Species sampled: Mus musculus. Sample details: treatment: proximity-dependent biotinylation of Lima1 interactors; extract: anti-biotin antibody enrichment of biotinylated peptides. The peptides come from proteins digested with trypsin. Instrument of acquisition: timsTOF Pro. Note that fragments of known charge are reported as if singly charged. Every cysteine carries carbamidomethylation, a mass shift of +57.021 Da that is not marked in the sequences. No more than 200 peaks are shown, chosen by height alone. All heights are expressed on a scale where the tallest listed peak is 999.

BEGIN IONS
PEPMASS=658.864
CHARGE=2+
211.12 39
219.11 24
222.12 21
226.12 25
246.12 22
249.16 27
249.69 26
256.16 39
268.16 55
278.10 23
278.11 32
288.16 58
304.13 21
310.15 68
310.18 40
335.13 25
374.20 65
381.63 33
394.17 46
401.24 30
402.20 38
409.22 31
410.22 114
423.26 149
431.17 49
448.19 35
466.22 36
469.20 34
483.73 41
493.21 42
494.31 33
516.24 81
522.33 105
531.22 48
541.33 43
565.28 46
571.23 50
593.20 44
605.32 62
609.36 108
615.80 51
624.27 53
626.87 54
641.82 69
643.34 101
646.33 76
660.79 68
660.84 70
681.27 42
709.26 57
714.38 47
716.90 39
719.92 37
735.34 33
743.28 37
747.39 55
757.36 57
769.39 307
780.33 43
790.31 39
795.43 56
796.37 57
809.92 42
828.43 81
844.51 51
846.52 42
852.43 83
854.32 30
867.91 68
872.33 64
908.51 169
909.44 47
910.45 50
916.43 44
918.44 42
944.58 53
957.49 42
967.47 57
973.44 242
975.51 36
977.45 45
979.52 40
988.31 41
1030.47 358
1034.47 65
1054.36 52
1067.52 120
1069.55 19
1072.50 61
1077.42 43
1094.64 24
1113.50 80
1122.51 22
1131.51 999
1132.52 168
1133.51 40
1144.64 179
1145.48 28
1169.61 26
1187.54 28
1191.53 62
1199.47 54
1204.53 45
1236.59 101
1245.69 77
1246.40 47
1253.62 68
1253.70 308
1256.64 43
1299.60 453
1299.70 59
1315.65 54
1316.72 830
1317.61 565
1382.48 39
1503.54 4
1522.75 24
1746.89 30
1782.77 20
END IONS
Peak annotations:
b3	310.15
b4	409.22
prec-CH4SO^2+	626.87
y7	795.43
y8-CH4SO	844.51
y8	908.51
b10	1069.55
y10	1144.64
y11	1245.69
prec	1316.72
Sequences that fit:
#1 ATHVIM[Oxidation]SSLITK	good
Calculated monoisotopic mass: 1315.7170 Da; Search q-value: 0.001; Neutral mass: 1315.713 Da